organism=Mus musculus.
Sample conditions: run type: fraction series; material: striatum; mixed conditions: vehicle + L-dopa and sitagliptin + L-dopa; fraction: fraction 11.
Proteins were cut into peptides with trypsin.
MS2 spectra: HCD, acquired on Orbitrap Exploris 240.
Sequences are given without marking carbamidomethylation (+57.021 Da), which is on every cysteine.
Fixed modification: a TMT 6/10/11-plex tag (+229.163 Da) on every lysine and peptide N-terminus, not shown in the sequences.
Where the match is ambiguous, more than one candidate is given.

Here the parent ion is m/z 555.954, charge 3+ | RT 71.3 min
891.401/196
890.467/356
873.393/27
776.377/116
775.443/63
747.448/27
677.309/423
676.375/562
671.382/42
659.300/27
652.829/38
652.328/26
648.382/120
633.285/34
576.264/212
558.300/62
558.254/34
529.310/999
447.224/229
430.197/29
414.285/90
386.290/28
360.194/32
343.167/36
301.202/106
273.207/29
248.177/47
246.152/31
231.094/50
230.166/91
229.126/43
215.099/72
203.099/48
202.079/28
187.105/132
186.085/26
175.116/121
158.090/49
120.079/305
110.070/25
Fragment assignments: y1+ +R 175.116, y2+ +A 246.152, y3+ +N 360.194, y4+ +S 447.224, y5+ +E 576.264, y6+ +T 677.309, y7+ +V 776.377, y8+ +D 891.401, b1+ +A 301.202, b2+ +I 414.285, b3+ +D 529.310, b4+ +F 676.375, b5+ +V 775.443, b6+ +D 890.467, y1-NH3+ 158.090, y2-NH3+ 229.126, y3-NH3+ 343.167, y4-NH3+ 430.197, y5-H2O+ 558.254, y6-H2O+ 659.300, y8-H2O+ 873.393, a1+ 273.207, a2+ 386.290, a4+ 648.382, a5+ 747.448, internal NA 186.085, internal VD-CO 187.105, internal SN 202.079, internal TE-CO 203.099, internal VD 215.099, internal TE 231.094, imm. F 120.079, tag ion 230.166
Match: AIDFVDVTESNAR - secure
Chemical formula: C69[13C]4H117N18[15N]O25; Intensity explained: 95%; Bond coverage: 12 of 12; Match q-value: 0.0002; Protein match: Glutamine amidotransferase-like class 1 domain-containing protein 1 (Gatd1, Q8BFQ8); Measured neutral mass: 1664.840 Da; Stretches of unproven order: none